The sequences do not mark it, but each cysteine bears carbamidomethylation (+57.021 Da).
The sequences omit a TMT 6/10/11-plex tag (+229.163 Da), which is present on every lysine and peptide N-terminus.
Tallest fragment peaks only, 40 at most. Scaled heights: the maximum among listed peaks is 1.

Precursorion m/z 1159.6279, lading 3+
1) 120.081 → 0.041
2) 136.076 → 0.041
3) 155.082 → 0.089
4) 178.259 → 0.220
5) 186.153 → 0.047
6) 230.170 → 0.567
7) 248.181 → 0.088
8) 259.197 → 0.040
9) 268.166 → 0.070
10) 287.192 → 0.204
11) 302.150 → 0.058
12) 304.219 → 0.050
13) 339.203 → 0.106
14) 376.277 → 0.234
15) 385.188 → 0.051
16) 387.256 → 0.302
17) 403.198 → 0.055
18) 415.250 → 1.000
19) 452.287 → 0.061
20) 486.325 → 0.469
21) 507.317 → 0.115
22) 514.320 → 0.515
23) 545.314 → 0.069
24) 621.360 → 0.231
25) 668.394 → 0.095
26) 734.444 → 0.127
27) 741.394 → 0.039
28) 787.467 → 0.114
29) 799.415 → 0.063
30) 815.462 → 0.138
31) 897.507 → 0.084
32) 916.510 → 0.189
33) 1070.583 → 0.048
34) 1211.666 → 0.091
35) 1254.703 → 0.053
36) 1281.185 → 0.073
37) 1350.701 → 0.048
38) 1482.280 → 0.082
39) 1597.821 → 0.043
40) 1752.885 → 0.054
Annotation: y1 +K 376.277; y2 +M 507.317; y3 +N 621.360; y4 +I 734.444; y5 +Y 897.507; y8 +SNL 1211.666; y11 +RDD 1597.821; y11 2+ 799.415; y21 2+ 1281.185; y25 2+ 1482.280; b1 +G 287.192; b2 +Q 415.250; b3 +V 514.320; b5 +PG 668.394; b6 +F 815.462; b7 +T 916.510; b9 +PG 1070.583; b11 +LA 1254.703; a1 259.197; a2 387.256; a3 486.325; a6 787.467; internal-PG 155.082; internal-PGL 268.166; internal-PGF 302.150; internal-PGLA 339.203; internal-PGFT 403.198; internal-PGLAI 452.287; Imm-F 120.081; Imm-Y 136.076; cleaved tag 230.170
Proposed peptide: GQVPGFTPGLAILQVGDRDDSNLYINMK (99%)
Elemental formula: C149[13C]8H252N38[15N]2O46S; Theoretical neutral mass: 3475.8539 Da; Precursor error: +2.3 ppm; Order not fixed by the main ion series: P4-G5, P8-G9, L10-A11, I12-D17, R18-D20, S21-L23

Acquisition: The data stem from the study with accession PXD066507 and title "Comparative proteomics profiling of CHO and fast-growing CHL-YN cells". Species sampled: Cricetulus griseus. Experimental condition: tmt channels: CHO-K1-IgG cells, CHL-YN-IgG cells, lung tissue (triplicates); fraction: 24. The sample was digested using trypsin. How were the spectra acquired? On Orbitrap Fusion Lumos, using HCD.